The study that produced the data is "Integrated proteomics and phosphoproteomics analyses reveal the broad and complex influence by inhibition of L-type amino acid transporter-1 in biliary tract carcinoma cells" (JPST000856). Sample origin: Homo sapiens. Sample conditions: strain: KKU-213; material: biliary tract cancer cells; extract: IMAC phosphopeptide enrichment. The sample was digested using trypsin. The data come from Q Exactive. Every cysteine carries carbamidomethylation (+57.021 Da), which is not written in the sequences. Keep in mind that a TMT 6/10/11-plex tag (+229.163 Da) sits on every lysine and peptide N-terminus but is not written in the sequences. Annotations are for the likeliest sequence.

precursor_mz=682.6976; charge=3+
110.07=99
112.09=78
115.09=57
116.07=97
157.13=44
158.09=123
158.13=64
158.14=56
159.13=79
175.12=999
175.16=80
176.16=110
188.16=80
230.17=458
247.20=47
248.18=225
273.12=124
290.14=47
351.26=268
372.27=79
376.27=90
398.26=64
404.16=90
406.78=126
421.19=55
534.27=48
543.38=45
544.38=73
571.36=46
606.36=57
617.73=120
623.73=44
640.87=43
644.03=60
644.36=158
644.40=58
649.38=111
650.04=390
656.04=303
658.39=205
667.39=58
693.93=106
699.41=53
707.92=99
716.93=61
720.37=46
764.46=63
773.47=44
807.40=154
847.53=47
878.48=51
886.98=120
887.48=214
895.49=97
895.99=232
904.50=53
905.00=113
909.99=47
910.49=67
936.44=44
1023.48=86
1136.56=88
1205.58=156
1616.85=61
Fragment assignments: 175.12 = y1 | 290.14 = y2 | 421.19 = y3 | 534.27 = y4 | 720.37 = y6 | 807.40 = y7 | 936.44 = y8 | 1023.48 = y9 | 1136.56 = y10 | 372.27 = b2^2 | 158.09 = y1-NH3 | 273.12 = y2-NH3 | 404.16 = y3-NH3 | 1205.58 = y11-H3PO4 | 406.78 = b3-H3PO4^2 | 571.36 = b6-H3PO4^2 | 658.39 = b8-H3PO4^2 | 707.92 = b9-H3PO4^2 | 764.46 = b10-H3PO4^2 | 650.04 = parent-H3PO4^3 | 112.09 = Imm-R-NH3 | 230.17 = intact tag
Leading candidate: KRS[+79.9663]LSESSVIMDR
P(correct): 0.99
Formula: C77[13C]8H151N22[15N]2O29PS
Theoretical neutral mass: 2045.0746 Da
Bonds covered: 10 of 12
Species: Homo sapiens
Neutral mass: 2045.071 Da